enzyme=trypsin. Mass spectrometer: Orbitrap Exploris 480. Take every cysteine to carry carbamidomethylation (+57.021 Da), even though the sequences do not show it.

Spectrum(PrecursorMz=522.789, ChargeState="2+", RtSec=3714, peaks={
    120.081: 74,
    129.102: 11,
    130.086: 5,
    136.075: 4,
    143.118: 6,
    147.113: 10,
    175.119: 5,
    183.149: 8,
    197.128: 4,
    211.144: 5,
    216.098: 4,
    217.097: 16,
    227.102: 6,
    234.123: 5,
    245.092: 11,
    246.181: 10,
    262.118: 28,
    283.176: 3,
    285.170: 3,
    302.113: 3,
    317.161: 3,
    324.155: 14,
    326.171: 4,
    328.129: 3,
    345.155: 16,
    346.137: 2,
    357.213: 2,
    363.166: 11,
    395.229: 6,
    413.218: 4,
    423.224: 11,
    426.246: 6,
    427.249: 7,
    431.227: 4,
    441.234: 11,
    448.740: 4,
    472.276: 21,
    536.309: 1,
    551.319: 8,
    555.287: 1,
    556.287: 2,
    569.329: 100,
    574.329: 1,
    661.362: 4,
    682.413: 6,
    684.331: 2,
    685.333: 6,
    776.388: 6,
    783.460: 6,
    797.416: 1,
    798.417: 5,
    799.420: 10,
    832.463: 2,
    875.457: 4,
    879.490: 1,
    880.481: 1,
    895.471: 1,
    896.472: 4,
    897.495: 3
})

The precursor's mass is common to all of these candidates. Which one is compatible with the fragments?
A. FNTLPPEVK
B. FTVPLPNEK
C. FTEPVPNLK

Final answer: A, FNTLPPEVK.

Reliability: secure
Peak annotations: 120.081 immonium F | 129.102 y1-H2O | 130.086 y1-NH3 | 147.113 y1 | 183.149 int(LP-CO) | 211.144 int(LP) | 216.098 int(NT) | 227.102 int(PE) | 234.123 a2 | 245.092 b2-NH3 | 246.181 y2 | 262.118 b2 | 285.170 y5 2+ | 324.155 int(PPE) | 326.171 int(PEV) | 345.155 b3-H2O | 346.137 b3-NH3 | 357.213 y3-H2O | 363.166 b3 | 423.224 int(PPEV) | 472.276 y4 | 551.319 y5-H2O | 555.287 b5-H2O | 569.329 y5 | 682.413 y6 | 783.460 y7 | 879.490 y8-H2O | 880.481 y8-NH3 | 897.495 y8